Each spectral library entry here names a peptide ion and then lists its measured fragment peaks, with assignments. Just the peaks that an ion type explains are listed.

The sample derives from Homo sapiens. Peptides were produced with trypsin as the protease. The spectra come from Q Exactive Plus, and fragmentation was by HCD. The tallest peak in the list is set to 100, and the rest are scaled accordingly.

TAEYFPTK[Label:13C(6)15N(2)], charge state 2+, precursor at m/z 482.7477
102.055 ; intensité 7 "immonium E"
120.081 ; intensité 13 "immonium F"
136.076 ; intensité 8 "immonium Y"
137.117 ; intensité 6 "y1-H2O"
145.097 ; intensité 100 "a2"
155.082 ; intensité 4 "b2-H2O"
155.127 ; intensité 11 "y1"
171.113 ; intensité 4 "internal PT-CO"
173.092 ; intensité 47 "b2"
199.108 ; intensité 7 "internal PT"
201.088 ; intensité 6 "internal AE"
217.136 ; intensité 1 "internal FP-CO"
238.164 ; intensité 2 "y2-H2O"
245.129 ; intensité 2 "internal FP"
256.175 ; intensité 9 "y2"
265.119 ; intensité 4 "internal EY-CO"
275.103 ; intensité 2 "internal EY-H2O"
283.146 ; intensité 3 "internal YF-CO"
284.124 ; intensité 2 "b3-H2O"
293.114 ; intensité 7 "internal EY"
302.134 ; intensité 6 "b3"
311.139 ; intensité 2 "internal YF"
335.217 ; intensité 8 "y3-H2O"
346.175 ; intensité 1 "internal FPT"
353.228 ; intensité 75 "y3"
500.297 ; intensité 20 "y4"
663.360 ; intensité 15 "y5"
774.391 ; intensité 10 "y6-H2O"
792.403 ; intensité 27 "y6"
863.436 ; intensité 10 "y7"
How sure: 0.99

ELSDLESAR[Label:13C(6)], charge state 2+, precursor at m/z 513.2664
181.140 ; intensité 18 "y1"
215.139 ; intensité 87 "a2"
225.123 ; intensité 14 "b2-H2O"
243.135 ; intensité 16 "b2"
252.177 ; intensité 6 "y2"
312.157 ; intensité 10 "b3-H2O"
339.208 ; intensité 32 "y3"
427.187 ; intensité 9 "b4-H2O"
450.245 ; intensité 6 "y4-H2O"
468.251 ; intensité 50 "y4"
504.258 ; intensité 8 "p-H2O^2"
504.754 ; intensité 11 "p-NH3^2"
581.337 ; intensité 54 "y5"
696.361 ; intensité 36 "y6"
783.394 ; intensité 100 "y7"
How sure: 0.99

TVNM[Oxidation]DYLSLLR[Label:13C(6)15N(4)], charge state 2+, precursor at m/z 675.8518
173.129 ; intensité 100 "a2"
183.113 ; intensité 2 "b2-H2O"
185.127 ; intensité 18 "y1"
201.123 ; intensité 26 "b2"
214.119 ; intensité 3 "internal VN"
262.086 ; intensité 10 "internal NM[Oxidation]"
263.070 ; intensité 3 "internal M[Oxidation]D"
298.213 ; intensité 6 "y2"
315.168 ; intensité 7 "b3"
377.113 ; intensité 8 "internal NM[Oxidation]D"
498.328 ; intensité 28 "y4"
510.263 ; intensité 2 "y8-NH3^2"
518.773 ; intensité 3 "y8^2"
540.177 ; intensité 2 "internal NM[Oxidation]DY"
543.793 ; intensité 3 "y9-CH4SO^2"
575.793 ; intensité 3 "y9^2"
611.414 ; intensité 25 "y5"
667.343 ; intensité 2 "p-NH3^2"
774.477 ; intensité 34 "y6"
871.494 ; intensité 2 "y7-H2O"
889.503 ; intensité 39 "y7"
972.545 ; intensité 12 "y8-CH4SO"
1036.538 ; intensité 11 "y8"
1086.583 ; intensité 42 "y9-CH4SO"
1150.586 ; intensité 24 "y9"
How sure: 0.99

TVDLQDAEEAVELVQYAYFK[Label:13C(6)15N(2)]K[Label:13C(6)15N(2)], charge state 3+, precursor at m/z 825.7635
171.114 ; intensité 2 "internal AV"
173.129 ; intensité 100 "a2"
183.114 ; intensité 3 "b2-H2O"
201.087 ; intensité 4 "internal AE"
201.124 ; intensité 38 "b2"
215.104 ; intensité 3 "internal VD"
228.136 ; intensité 3 "internal VQ"
229.119 ; intensité 7 "internal DL"
242.150 ; intensité 3 "internal LQ"
244.092 ; intensité 6 "internal QD"
259.093 ; intensité 2 "internal EE"
284.186 ; intensité 2 "internal FK[Label:13C(6)15N(2)]"
291.237 ; intensité 6 "y2"
298.103 ; intensité 3 "internal DAE-H2O"
298.142 ; intensité 2 "b3-H2O"
300.155 ; intensité 2 "internal EAV"
315.131 ; intensité 3 "internal QDA"
316.112 ; intensité 2 "internal DAE"
316.151 ; intensité 26 "b3"
330.130 ; intensité 8 "internal AEE"
341.217 ; intensité 2 "internal LVQ"
357.179 ; intensité 5 "internal DLQ"
398.172 ; intensité 2 "internal YAY"
438.305 ; intensité 5 "y3"
445.161 ; intensité 3 "internal DAEE"
462.232 ; intensité 2 "internal VQYA"
472.206 ; intensité 4 "internal DLQD"
601.372 ; intensité 10 "y4"
672.403 ; intensité 5 "y5"
793.936 ; intensité 2 "y13-NH3^2"
835.473 ; intensité 10 "y6"
866.968 ; intensité 2 "y14^2"
902.470 ; intensité 3 "y15^2"
946.510 ; intensité 5 "y7-NH3"
960.003 ; intensité 2 "y16^2"
960.498 ; intensité 3 "y16^2+i"
963.527 ; intensité 14 "y7"
1015.519 ; intensité 4 "y17-NH3^2"
1062.594 ; intensité 15 "y8"
1072.460 ; intensité 2 "b10"
1138.079 ; intensité 3 "y19^2"
1175.681 ; intensité 9 "y9"
1304.725 ; intensité 22 "y10"
1403.797 ; intensité 13 "y11"
1474.831 ; intensité 12 "y12"
1603.887 ; intensité 8 "y13"
1732.929 ; intensité 6 "y14"
1918.975 ; intensité 3 "y16"
How sure: 0.99

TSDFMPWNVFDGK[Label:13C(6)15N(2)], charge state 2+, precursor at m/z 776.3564
159.093 ; intensité 11 "immonium W"
161.092 ; intensité 15 "a2"
171.077 ; intensité 11 "b2-H2O"
189.088 ; intensité 13 "b2"
203.066 ; intensité 3 "internal SD"
212.148 ; intensité 14 "y2"
214.120 ; intensité 3 "internal NV"
235.109 ; intensité 13 "internal DF-CO"
256.145 ; intensité 4 "internal PW-CO"
263.103 ; intensité 9 "internal DF"
284.138 ; intensité 8 "internal PW"
286.104 ; intensité 30 "b3-H2O"
301.128 ; intensité 3 "internal WN"
304.114 ; intensité 59 "b3"
327.176 ; intensité 9 "y3"
350.133 ; intensité 8 "internal SDF"
398.183 ; intensité 26 "internal PWN"
423.188 ; intensité 24 "a4"
433.174 ; intensité 4 "b4-H2O"
451.182 ; intensité 18 "b4"
474.246 ; intensité 19 "y4"
485.744 ; intensité 9 "y8^2"
497.251 ; intensité 16 "internal PWNV"
564.213 ; intensité 5 "b5-H2O"
573.318 ; intensité 10 "y5"
582.226 ; intensité 3 "b5"
644.317 ; intensité 7 "internal PWNVF"
687.356 ; intensité 17 "y6"
759.349 ; intensité 15 "internal PWNVFD"
873.436 ; intensité 11 "y7"
970.489 ; intensité 100 "y8"
1101.530 ; intensité 17 "y9"
1248.597 ; intensité 6 "y10"
1363.628 ; intensité 3 "y11"
How sure: 0.99

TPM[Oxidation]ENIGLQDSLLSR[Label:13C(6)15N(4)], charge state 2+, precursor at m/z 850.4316
171.113 ; intensité 15 "a2"
181.096 ; intensité 5 "b2-H2O"
185.126 ; intensité 5 "y1"
199.108 ; intensité 9 "b2"
245.096 ; intensité 8 "internal PM[Oxidation]"
272.161 ; intensité 9 "y2"
346.140 ; intensité 4 "b3"
385.241 ; intensité 7 "y3"
475.182 ; intensité 7 "b4"
525.231 ; intensité 7 "b5-CH4SO"
585.363 ; intensité 18 "y5"
589.227 ; intensité 10 "b5"
638.314 ; intensité 7 "b6-CH4SO"
700.387 ; intensité 12 "y6"
702.318 ; intensité 8 "b6"
767.913 ; intensité 12 "y14-CH4SO^2"
790.894 ; intensité 2 "y14-H2O^2"
791.386 ; intensité 4 "y14-NH3^2"
799.910 ; intensité 22 "y14^2"
818.435 ; intensité 15 "p-CH4SO^2"
828.447 ; intensité 20 "y7"
941.529 ; intensité 14 "y8"
980.536 ; intensité 2 "y9-H2O"
998.551 ; intensité 100 "y9"
1111.637 ; intensité 26 "y10"
1225.680 ; intensité 27 "y11"
1354.731 ; intensité 24 "y12"
1501.759 ; intensité 8 "y13"
How sure: 0.99